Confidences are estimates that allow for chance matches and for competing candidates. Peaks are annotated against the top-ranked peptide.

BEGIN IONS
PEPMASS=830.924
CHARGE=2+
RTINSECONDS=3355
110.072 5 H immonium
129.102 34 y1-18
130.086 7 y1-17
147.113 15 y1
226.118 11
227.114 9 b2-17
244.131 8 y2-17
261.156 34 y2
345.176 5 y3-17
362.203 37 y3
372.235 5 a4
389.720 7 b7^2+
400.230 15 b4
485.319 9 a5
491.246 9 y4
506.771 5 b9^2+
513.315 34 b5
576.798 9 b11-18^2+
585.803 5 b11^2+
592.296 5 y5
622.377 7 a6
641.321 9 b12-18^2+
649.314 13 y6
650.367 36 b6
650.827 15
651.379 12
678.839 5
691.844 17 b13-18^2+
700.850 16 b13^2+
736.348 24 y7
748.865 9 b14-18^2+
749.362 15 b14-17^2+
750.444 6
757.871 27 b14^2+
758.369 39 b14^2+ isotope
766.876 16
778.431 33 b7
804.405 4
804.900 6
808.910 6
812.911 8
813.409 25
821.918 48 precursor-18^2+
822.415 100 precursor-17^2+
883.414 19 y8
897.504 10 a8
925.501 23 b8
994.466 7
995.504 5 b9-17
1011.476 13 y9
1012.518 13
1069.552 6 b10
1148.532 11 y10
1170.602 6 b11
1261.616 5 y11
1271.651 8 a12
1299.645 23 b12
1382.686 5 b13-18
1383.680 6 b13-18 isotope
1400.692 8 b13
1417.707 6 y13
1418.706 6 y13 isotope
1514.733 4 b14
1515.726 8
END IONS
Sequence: SRGVLHQFSGTETNK [0.99]
Mods: none
Chemical formula: C70H113N23O24
Calculated monoisotopic mass: 1659.8329 Da
Share of listed intensity explained: 85%
Taxon: Homo sapiens
Precursor neutral mass: 1659.833 Da

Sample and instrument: Species: Homo sapiens. Sample conditions: method: Q Exactive, LC-MS/MS. The proteins were cleaved with trypsin. Method used for fragmentation: HCD.